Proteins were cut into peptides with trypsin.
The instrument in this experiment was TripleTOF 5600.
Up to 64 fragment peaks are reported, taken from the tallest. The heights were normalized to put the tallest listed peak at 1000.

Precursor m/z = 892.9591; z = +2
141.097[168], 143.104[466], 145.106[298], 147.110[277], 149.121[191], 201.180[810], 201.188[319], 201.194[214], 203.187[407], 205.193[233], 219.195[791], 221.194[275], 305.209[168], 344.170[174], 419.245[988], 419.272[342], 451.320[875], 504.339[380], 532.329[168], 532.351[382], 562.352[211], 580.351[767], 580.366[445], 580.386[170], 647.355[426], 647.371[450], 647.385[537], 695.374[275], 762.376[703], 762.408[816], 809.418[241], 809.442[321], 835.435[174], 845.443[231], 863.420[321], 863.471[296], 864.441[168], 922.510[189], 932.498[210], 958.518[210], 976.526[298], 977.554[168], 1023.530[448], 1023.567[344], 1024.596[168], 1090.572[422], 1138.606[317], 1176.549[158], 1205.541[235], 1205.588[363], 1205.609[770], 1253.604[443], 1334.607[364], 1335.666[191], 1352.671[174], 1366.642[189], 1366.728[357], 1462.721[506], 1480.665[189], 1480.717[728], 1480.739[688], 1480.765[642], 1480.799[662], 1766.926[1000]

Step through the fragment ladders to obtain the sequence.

The precursor at m/z 892.9591 with charge 2+ has a neutral mass of 1783.904 Da.

With water plus a proton (19.018) as the starting point, the y ladder from the C-terminus reads:
y1 451.320: +432.302 = K(+304.21)
y2 580.366: +129.046 = E
y4 809.442: +229.076 = perhaps D + N (order unknown)
y5 922.510: +113.068 = L/I
y6 1023.567: +101.057 = T
y7 1138.606: +115.039 = D
Last y ion to whole peptide (MH+): 646.30 = a stretch of undetermined residues

b series, N-terminal end first, starting from the mass of a proton (1.007):
b ion 647.371: +646.364 = a stretch of undetermined residues
b ion 762.408: +115.037 = D
b ion 976.526: +214.118 = perhaps L/I + T (order unknown)
b ion 1090.572: +114.046 = N
b ion 1205.588: +115.016 = D
Beyond the last b ion, up to the whole peptide (MH+, less water): 561.31 = a stretch of undetermined residues

These singly charged ions give only part of the sequence: <646.364>DTLNDEK[iTRAQ8plex]. Any L could be I.

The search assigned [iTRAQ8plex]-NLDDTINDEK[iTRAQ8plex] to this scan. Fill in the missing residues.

Gap 646.364 -> [iTRAQ8plex]-NLD (646.359)
Whole peptide: calculated 1783.941 Da, measured 1783.904.

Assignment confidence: firm, 99%
Peak annotations: y1 451.320, a2 504.339, y2-H2O 562.352, y2 580.366, b3 647.371, b4 762.408, y4 809.442, b5-H2O 845.443, y5 922.510, b6-H2O 958.518, b6 976.526, y6 1023.567, b7 1090.572, y7 1138.606, b8 1205.588, y8 1253.604